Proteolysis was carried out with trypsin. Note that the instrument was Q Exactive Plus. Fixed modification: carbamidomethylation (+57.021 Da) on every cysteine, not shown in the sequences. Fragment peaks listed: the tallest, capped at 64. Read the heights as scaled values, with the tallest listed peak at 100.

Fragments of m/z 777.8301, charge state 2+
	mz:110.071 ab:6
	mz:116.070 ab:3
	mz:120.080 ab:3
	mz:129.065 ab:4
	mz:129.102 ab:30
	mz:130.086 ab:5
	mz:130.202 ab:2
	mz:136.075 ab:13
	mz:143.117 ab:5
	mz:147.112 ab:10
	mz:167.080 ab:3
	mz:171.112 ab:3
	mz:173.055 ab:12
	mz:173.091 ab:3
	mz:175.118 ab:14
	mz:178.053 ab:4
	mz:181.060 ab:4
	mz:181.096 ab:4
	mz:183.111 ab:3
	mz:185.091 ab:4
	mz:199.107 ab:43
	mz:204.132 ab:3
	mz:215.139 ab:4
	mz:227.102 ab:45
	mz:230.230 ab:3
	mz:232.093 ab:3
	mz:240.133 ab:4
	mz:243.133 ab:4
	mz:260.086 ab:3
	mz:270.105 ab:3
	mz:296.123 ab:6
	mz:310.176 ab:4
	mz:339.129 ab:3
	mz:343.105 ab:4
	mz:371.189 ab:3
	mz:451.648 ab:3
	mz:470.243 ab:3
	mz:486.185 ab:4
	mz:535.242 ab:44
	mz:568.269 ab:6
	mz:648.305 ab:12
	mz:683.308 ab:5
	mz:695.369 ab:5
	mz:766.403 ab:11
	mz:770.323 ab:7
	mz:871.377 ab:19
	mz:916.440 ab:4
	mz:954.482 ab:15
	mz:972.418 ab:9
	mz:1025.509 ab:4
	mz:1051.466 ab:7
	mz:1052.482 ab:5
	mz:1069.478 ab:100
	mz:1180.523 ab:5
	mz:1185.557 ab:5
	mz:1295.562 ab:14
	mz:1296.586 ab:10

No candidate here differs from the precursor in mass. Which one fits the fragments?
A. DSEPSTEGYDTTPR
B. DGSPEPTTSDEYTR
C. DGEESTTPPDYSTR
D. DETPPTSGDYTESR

The peptide is DGSPEPTTSDEYTR (B).

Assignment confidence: 99%
Fragment assignments:
- y1, 175.118
- y4, 568.269
- y5, 683.308
- y6, 770.323
- y7, 871.377
- y8, 972.418
- y9, 1069.478
- y9 2+, 535.242
- y11, 1295.562
- b2, 173.055
- b3, 260.086
- b5, 486.185
- y9-H2O, 1051.466
- y10-H2O, 1180.523
- b4-H2O, 339.129
- a3, 232.093
- internal-SP-H2O, 167.080
- internal-PT-CO, 171.112
- internal-PT-H2O, 181.096
- internal-SP, 185.091
- internal-PT, 199.107
- internal-PE, 227.102
- imm Y, 136.075
Probably mixed in: LEQCASTASAQVYK [z=2] - y1 147.112, b2 243.133, y2 310.176, b3 371.189, y6 695.369, y7 766.403, y9 954.482, y11 1185.557